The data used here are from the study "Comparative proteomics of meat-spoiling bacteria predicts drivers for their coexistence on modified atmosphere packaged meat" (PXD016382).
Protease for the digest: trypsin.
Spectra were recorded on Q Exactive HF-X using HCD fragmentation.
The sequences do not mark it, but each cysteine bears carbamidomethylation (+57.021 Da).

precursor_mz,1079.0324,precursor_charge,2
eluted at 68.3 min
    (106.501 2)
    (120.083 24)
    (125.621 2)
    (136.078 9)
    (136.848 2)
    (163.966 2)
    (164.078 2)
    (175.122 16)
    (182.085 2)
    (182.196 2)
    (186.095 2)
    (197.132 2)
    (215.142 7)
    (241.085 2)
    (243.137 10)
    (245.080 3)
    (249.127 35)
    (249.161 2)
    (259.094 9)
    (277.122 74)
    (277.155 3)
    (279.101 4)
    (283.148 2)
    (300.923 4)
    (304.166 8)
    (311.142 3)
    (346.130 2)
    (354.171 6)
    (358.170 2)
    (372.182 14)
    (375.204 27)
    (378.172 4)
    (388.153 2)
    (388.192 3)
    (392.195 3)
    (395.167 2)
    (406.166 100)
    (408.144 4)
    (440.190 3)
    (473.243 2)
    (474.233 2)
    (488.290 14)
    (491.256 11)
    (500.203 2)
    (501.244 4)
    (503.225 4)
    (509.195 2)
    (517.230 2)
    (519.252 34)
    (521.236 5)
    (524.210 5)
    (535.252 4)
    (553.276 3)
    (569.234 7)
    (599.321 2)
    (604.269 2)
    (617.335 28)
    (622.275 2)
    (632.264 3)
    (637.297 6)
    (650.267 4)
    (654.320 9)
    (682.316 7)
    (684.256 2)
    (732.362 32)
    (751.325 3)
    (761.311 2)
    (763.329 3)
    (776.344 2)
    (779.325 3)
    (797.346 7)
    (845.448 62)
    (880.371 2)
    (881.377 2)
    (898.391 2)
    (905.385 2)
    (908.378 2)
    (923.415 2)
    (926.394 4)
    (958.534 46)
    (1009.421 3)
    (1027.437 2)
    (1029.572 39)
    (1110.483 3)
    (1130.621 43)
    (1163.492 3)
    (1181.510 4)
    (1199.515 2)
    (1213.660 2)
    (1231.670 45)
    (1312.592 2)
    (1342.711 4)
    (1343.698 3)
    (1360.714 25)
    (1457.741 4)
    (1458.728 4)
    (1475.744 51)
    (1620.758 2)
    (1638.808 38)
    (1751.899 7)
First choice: FEELYDETTAILDEIAER (prob. 99%)
Chemical formula: C95H145N21O36; Error: +15.8 ppm; Explained intensity: 88%; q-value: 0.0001; Residues the ladder does not order: F1-E2
Labelled peaks: b3 at 406.17, b2 at 277.12, y7 at 845.45, y13 at 1475.74, y8 at 958.53, y11 at 1231.67, y10 at 1130.62, y9 at 1029.57, y14 at 1638.81, a2 at 249.13, b4 at 519.25, y6 at 732.36, y5 at 617.34, y3 at 375.20, y12 at 1360.71, imm. F at 120.08, y1 at 175.12, y4 at 488.29, int EEL at 372.18, a4 at 491.26, int EL at 243.14, imm. Y at 136.08, int EE at 259.09, a5 at 654.32, y2 at 304.17, b6 at 797.35, b5 at 682.32, int EL-CO at 215.14, y15 at 1751.90, int EEL-H2O at 354.17, int YD at 279.10, y12-H2O at 1342.71, int YDE at 408.14, b10-H2O at 1181.51, y13-NH3 at 1458.73, a3 at 378.17, b4-H2O at 501.24, b7 at 926.39, y13-H2O at 1457.74, int DE at 245.08, y12-NH3 at 1343.70, b8-H2O at 1009.42, b9-H2O at 1110.48, y11-H2O at 1213.66, b8 at 1027.44, int DET at 346.13, b3-H2O at 388.15, int YDET at 509.20, y5-H2O at 599.32, b7-H2O at 908.38, a7 at 898.39, int EE-H2O at 241.09